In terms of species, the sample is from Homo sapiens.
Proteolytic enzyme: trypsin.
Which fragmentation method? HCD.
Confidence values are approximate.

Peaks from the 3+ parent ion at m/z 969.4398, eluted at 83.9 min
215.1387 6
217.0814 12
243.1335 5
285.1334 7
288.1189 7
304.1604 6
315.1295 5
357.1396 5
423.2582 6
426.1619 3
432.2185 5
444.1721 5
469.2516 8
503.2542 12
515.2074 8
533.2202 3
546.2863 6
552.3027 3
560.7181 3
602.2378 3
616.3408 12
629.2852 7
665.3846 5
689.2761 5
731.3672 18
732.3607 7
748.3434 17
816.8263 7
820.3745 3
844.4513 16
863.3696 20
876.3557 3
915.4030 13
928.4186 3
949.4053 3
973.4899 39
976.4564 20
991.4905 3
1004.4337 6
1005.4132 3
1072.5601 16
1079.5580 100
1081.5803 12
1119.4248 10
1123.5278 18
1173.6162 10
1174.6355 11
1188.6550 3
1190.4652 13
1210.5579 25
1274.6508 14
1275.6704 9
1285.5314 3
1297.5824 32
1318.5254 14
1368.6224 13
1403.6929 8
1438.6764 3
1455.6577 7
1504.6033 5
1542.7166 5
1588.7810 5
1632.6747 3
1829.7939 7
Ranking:
  HFLAC[Carbamidomethyl]C[Carbamidomethyl]SQDAQGQETTVEIDIAQER - very strong, 99%
Theoretical neutral mass: 2905.2971 Da
Explained intensity: 35%
Bond coverage: 18 of 24
Organism: Homo sapiens
Neutral mass: 2905.298 Da
Order taken from the database: H1-F2, L3-A4, C6-S7, Q8-D9, G12-Q13, E24-R25
Fragment matches: {"b2": 285.1334, "y2": 304.1604, "internal-QDA": 315.1295, "y3": 432.2185, "b4": 469.2516, "y4": 503.2542, "y5": 616.3408, "b5": 629.2852, "y6": 731.3672, "b14^2": 816.8263, "y7": 844.4513, "b7": 876.3557, "y8": 973.4899, "y9": 1072.5601, "b9": 1119.4248, "y10": 1173.6162, "b10": 1190.4652, "y11": 1274.6508, "b11": 1318.5254, "y12": 1403.6929, "y14": 1588.7810}